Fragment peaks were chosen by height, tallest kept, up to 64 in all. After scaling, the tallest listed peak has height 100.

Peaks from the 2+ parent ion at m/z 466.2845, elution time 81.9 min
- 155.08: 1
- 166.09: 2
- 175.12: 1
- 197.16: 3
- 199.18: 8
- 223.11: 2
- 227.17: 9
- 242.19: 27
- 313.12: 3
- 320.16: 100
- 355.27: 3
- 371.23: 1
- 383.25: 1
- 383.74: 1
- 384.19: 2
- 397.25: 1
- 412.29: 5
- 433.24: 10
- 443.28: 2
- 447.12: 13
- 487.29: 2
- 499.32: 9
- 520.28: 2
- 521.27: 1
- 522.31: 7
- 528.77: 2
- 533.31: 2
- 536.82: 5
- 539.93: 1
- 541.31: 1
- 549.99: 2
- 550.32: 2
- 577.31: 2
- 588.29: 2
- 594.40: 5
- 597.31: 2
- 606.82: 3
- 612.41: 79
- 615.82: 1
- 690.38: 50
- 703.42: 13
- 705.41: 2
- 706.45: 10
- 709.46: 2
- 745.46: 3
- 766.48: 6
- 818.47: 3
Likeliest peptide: LKLGSIPGF - 99%
Modified residues: none
Molecular formula: C45H74N10O11
Precursor mass error: +0.6 ppm
Intensity explained: 74%
Bonds covered: 7 of 8
Neutral mass: 930.554 Da
Labelled peaks:
- 155.08: 1 <int(PG)>
- 166.09: 2 <y1>
- 175.12: 1 <n/a>
- 197.16: 3 <n/a>
- 199.18: 8 <n/a>
- 223.11: 2 <y2>
- 227.17: 9 <n/a>
- 242.19: 27 <b2>
- 313.12: 3 <n/a>
- 320.16: 100 <y3>
- 355.27: 3 <n/a>
- 371.23: 1 <int(LGSI)>
- 383.25: 1 <n/a>
- 383.74: 1 <b8++>
- 384.19: 2 <n/a>
- 397.25: 1 <n/a>
- 412.29: 5 <b4>
- 433.24: 10 <y4>
- 443.28: 2 <n/a>
- 447.12: 13 <n/a>
- 487.29: 2 <n/a>
- 499.32: 9 <b5>
- 520.28: 2 <y5>
- 521.27: 1 <n/a>
- 522.31: 7 <n/a>
- 528.77: 2 <n/a>
- 533.31: 2 <n/a>
- 536.82: 5 <n/a>
- 539.93: 1 <n/a>
- 541.31: 1 <n/a>
- 549.99: 2 <n/a>
- 550.32: 2 <n/a>
- 577.31: 2 <n/a>
- 588.29: 2 <n/a>
- 594.40: 5 <b6-H2O>
- 597.31: 2 <n/a>
- 606.82: 3 <n/a>
- 612.41: 79 <b6>
- 615.82: 1 <n/a>
- 690.38: 50 <y7>
- 703.42: 13 <n/a>
- 705.41: 2 <n/a>
- 706.45: 10 <n/a>
- 709.46: 2 <b7>
- 745.46: 3 <n/a>
- 766.48: 6 <b8>
- 818.47: 3 <y8>

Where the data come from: enzyme=trypsin. Acquired on LTQ Orbitrap Velos with CID.